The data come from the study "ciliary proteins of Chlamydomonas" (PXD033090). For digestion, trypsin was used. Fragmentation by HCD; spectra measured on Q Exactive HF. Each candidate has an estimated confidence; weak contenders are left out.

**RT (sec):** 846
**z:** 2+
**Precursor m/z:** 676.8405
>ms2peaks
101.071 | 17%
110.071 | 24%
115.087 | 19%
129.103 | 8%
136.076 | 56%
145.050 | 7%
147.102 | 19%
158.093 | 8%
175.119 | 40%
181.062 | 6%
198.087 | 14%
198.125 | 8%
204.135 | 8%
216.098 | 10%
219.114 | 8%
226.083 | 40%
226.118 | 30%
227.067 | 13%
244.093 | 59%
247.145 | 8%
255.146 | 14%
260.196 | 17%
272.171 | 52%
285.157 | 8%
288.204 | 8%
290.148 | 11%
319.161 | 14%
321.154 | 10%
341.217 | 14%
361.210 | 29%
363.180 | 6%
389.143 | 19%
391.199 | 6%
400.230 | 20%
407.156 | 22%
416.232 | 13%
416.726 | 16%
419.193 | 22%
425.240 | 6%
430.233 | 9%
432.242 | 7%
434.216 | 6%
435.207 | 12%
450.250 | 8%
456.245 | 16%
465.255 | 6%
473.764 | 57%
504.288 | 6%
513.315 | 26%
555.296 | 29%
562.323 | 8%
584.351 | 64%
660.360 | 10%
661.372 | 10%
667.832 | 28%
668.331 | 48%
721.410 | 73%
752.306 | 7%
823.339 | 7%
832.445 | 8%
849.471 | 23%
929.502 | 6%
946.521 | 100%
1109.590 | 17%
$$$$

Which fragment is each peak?
946.521 = y8; 721.410 = y6; 584.351 = y5; 244.093 = b2; 473.764 = y8++; 136.076 = imm. Y; 272.171 = y2; 668.331 = precursor-NH3++; 226.083 = b2-H2O; 175.119 = y1; 226.118 = int(PQ); 361.210 = y6++; 555.296 = y9++; 667.832 = precursor-H2O++; 513.315 = y4; 110.071 = imm. H; 849.471 = y7; 407.156 = b3; 400.230 = y3; 389.143 = b3-H2O; 101.071 = a1; 1109.590 = y9; 416.726 = y7-NH3++; 255.146 = y2-NH3; 227.067 = b2-NH3; 216.098 = a2; 198.125 = int(PQ-CO); 832.445 = y7-NH3; 158.093 = y1-NH3; 823.339 = b7-NH3; 752.306 = b6-NH3; 465.255 = y8-NH3++; 425.240 = y7++; 929.502 = y8-NH3; 434.216 = int(PQHA); 363.180 = int(PQH)

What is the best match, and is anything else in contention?
QDYPQHALQPR - confident, 99%

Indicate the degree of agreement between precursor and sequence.
The calculated value is m/z 676.8389, and the resulting error is +2.3 ppm.

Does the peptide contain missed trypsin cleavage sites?
Zero.